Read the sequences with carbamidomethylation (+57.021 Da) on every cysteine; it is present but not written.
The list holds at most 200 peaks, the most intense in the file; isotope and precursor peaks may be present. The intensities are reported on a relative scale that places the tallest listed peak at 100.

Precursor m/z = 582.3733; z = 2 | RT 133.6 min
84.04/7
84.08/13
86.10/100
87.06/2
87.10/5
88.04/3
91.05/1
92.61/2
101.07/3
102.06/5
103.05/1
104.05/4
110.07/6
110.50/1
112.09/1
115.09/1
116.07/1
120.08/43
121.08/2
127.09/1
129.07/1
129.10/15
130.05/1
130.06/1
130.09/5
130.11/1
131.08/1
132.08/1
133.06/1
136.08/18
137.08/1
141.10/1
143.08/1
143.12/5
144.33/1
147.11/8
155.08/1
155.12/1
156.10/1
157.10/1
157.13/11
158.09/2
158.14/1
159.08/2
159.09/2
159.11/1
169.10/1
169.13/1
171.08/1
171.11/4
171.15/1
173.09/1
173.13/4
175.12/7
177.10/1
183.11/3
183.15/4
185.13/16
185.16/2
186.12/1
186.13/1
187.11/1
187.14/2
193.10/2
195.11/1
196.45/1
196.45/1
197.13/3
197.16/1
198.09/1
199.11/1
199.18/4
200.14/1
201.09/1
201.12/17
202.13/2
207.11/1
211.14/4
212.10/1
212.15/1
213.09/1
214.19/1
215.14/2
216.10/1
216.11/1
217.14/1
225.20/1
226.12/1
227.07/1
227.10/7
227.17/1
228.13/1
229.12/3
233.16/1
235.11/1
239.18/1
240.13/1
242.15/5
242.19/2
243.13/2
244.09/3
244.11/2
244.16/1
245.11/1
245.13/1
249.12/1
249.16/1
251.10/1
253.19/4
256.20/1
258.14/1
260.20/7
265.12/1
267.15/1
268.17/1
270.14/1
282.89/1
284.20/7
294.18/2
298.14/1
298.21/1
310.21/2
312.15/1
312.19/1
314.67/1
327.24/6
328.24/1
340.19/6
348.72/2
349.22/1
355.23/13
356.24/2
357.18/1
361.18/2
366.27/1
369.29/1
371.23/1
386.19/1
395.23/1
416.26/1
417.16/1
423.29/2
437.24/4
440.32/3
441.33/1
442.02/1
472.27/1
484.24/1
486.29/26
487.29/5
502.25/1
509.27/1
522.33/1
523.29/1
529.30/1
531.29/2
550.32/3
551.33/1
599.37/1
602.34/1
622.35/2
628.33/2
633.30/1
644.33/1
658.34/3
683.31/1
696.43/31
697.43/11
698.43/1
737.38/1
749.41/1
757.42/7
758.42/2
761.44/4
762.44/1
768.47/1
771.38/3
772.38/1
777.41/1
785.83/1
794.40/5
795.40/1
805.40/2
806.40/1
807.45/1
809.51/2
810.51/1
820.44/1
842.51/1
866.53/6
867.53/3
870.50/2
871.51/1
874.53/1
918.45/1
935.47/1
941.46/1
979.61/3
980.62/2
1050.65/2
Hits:
1. LALGIPLPEIK [near certain]
PTMs: none | Elemental formula: C56H98N12O14 | Monoisotopic mass: 1162.7325 Da | Precursor mass error: -0.4 ppm | Matched intensity: 56% | Backbone bonds with an ion: 9 of 10 | Source protein: Carbamoyl-phosphate synthase [ammonia], mitochondrial (CPS1, A0A671W8B0) | Residues the ladder does not order: P8-E9
Peak annotations: 84.04 is E-H2O immonium, 84.08 is K-NH3 immonium, 86.10 is L/I immonium, 87.10 is L/I immonium+i, 102.06 is E immonium, 129.10 is y(1)-H2O, 130.09 is y(1)-NH3, 143.12 is int(LG-CO), 147.11 is y(1), 157.13 is a(2), 158.14 is a(2)+i, 171.11 is int(LG), 183.15 is int(IP-CO), 185.13 is b(2), 186.13 is b(2)+i, 199.11 is int(PE-CO), 211.14 is int(IP), 212.15 is int(IP)+i, 215.14 is int(EI-CO), 227.10 is int(PE), 242.15 is int(ALG), 242.19 is y(2)-H2O, 243.13 is int(EI), 260.20 is y(2), 268.17 is int(GIP), 284.20 is int(LGI), 298.21 is b(3), 327.24 is a(4), 328.24 is a(4)+i, 340.19 is int(LPE), 348.72 is y(6)²⁺, 349.22 is y(6)²⁺+i, 355.23 is b(4), 356.24 is b(4)+i, 371.23 is y(3)-H2O, 437.24 is int(PLPE), 486.29 is y(4), 487.29 is y(4)+i, 550.32 is int(PLPEI), 551.33 is int(PLPEI)+i, 599.37 is y(5), 696.43 is y(6), 697.43 is y(6)+i, 698.43 is y(6)+2i, 809.51 is y(7), 810.51 is y(7)+i, 866.53 is y(8), 867.53 is y(8)+i, 979.61 is y(9), 980.62 is y(9)+i, 1050.65 is y(10)

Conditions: This sample is of Sparus aurata origin. The sample: material: skin mucus; treatment: hypoxia. Digestion of the proteins employed trypsin. Spectra from Q Exactive.